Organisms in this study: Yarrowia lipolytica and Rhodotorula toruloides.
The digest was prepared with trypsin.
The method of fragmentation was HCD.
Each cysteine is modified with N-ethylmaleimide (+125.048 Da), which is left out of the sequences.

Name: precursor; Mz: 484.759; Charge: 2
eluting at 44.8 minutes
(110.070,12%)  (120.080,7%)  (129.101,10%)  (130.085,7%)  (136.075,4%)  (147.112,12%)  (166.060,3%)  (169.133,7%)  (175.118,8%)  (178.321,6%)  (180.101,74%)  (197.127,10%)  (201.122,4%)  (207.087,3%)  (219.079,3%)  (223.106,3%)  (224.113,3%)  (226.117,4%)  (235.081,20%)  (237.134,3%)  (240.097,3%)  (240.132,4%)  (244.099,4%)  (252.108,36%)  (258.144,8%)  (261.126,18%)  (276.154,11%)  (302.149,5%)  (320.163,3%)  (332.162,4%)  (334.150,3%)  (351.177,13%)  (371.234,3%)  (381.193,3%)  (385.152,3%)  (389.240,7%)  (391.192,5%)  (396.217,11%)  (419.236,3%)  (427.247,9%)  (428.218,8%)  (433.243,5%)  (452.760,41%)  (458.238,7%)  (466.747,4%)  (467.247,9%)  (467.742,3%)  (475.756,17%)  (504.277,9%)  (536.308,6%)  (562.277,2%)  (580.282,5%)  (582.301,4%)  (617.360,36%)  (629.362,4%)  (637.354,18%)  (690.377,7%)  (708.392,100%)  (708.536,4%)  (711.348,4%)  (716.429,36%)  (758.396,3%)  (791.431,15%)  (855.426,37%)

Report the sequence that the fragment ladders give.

Since the precursor at m/z 484.759 has charge 2+, its neutral mass is 967.503 Da.

y series, read from the C-terminus, starting from water plus a proton (19.018):
y1 147.112: +128.094 = K
y2 276.154: +129.042 = E
y3 389.240: +113.086 = L/I
y4 536.308: +147.068 = F
y5 637.354: +101.046 = T
y6 708.392: +71.038 = A
y7 855.426: +147.034 = M(+15.99)
Mass difference, last y ion to MH+: 113.08 = L/I

b series | from N-terminus | start H+ (1.007):
b2 261.126: +260.119 = maybe L/I + M(+15.99), or P + Y; order not shown
b3 332.162: +71.036 = A
b5 580.282: +248.120 = maybe F + T; order not shown
From the end of the b ladder to the whole peptide (MH+, less water): 370.22 = an unassigned stretch

So the match is LM(ox)ATFIEK, and its mass works out to 967.505 Da. Note that the steps do not separate L from I.

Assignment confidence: secure, 99%
Peak labels:
147.112 y1 +K
276.154 y2 +E
389.240 y3 +I
536.308 y4 +F
637.354 y5 +T
708.392 y6 +A
855.426 y7 +M(ox)
428.218 y7^2
261.126 b2 +LM(ox)
332.162 b3 +A
580.282 b5 +TF
129.101 y1-H2O
130.085 y1-NH3
258.144 y2-H2O
371.234 y3-H2O
690.377 y6-H2O
791.431 y7-CH4SO
396.217 y7-CH4SO^2
197.127 b2-CH4SO
562.277 b5-H2O
629.362 b6-CH4SO
452.760 precursor-CH4SO^2
475.756 precursor-H2O^2
433.243 ATFI internal
120.080 Imm-F